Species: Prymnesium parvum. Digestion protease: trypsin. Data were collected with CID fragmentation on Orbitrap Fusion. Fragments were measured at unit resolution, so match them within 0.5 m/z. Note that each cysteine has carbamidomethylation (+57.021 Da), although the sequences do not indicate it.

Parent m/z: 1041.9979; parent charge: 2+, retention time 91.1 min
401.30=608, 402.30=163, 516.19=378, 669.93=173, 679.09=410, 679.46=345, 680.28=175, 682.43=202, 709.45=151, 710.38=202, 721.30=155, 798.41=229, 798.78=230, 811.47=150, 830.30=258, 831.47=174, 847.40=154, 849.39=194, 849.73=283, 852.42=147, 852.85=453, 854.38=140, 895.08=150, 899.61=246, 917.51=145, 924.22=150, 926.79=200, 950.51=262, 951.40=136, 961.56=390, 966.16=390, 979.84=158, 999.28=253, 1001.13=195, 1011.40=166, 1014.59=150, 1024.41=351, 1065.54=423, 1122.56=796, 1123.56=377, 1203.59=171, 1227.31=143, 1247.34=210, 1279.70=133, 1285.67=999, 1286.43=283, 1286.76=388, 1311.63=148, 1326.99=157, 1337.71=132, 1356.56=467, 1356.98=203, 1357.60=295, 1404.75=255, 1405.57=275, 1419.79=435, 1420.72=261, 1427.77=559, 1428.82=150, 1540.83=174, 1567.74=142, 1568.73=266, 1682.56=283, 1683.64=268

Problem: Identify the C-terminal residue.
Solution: Arginine, R.

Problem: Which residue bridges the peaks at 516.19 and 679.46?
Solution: The interval measures 163.27 and matches tyrosine (Y), residue mass 163.06.

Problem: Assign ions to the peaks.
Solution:
401.30,y(3)
516.19,y(4)
679.46,y(5)
849.39,y(7)
950.51,y(8)
1065.54,y(9)
1122.56,y(10)
1285.67,y(11)
1356.56,y(12)
1427.77,y(13)
1540.83,y(14)
798.41,b(8)
961.56,b(9)
1404.75,b(14)
1567.74,b(15)
709.45,b(7)-H2O
710.38,b(7)-NH3
402.30,y(3) isotope
680.28,y(5) isotope
951.40,y(8) isotope
1123.56,y(10) isotope
1405.57,b(14) isotope
1428.82,y(13) isotope

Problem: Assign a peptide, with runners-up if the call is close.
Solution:
#1 LVNDTLAAYGDTGIYDPER, high

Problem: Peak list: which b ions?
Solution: b8, b9, b14 and b15.

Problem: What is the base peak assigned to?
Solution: The peak at m/z 1285.67 is the ion y(11), which here means the last 11 residues (YGDTGIYDPER), charge 1+.

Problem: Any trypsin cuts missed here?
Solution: It has none.